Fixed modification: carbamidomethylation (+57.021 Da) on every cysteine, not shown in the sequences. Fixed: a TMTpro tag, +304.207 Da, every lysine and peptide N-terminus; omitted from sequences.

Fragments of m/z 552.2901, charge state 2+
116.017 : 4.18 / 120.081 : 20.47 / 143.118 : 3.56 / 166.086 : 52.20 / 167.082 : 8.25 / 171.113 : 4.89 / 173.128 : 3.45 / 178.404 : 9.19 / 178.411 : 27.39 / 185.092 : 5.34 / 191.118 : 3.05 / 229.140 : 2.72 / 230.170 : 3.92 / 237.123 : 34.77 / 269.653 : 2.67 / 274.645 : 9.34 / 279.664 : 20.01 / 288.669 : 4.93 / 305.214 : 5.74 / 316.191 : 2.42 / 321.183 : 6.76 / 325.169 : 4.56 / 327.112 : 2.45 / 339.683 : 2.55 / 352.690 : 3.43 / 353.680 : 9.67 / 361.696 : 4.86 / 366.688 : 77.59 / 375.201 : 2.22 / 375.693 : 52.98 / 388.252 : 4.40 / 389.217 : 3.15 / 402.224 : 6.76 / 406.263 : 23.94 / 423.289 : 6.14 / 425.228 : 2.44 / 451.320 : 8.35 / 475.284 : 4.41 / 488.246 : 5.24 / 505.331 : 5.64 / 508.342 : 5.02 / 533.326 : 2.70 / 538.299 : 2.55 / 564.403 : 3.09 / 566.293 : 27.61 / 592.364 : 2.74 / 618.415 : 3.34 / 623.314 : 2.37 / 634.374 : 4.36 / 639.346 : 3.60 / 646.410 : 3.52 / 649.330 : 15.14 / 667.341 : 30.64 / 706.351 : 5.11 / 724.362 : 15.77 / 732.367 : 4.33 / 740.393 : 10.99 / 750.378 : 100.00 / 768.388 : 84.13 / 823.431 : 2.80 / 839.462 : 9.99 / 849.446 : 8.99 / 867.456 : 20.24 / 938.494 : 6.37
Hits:
1) TCTTVAF - secure
Modifications: only the fixed ones | Monoisotopic mass: 1102.5653 Da | Precursor error: +0.3 ppm | Share of listed intensity explained: 55% | Bonds covered: 6 of 6 | Protein match: Large ribosomal subunit protein eL8 (RPL7A, P62424) | Protein positions: 198-204 | Cleavage: one end was not made by the enzyme | Residues whose order the peaks leave open: none
Fragment matches: [(750.378, "b4-H2O"), (768.388, "b4"), (166.086, "y1"), (237.123, "y2"), (667.341, "b3"), (566.293, "b2"), (406.263, "b1"), (120.081, "F immonium"), (867.456, "b5"), (649.330, "b3-H2O"), (740.393, "a4"), (839.462, "a5"), (849.446, "b5-H2O"), (938.494, "b6"), (305.214, "whole tag"), (171.113, "int. VA"), (639.346, "a3"), (143.118, "int. VA-CO"), (538.299, "a2")]

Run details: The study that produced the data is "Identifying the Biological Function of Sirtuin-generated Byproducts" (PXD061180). Sampled organism(s): Homo sapiens. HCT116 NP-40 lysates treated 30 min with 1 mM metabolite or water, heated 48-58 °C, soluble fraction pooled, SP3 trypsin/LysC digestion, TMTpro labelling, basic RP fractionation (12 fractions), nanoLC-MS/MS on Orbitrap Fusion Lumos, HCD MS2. Proteins were cut into peptides with trypsin. Spectra from Orbitrap Fusion Lumos, fragmentation method HCD.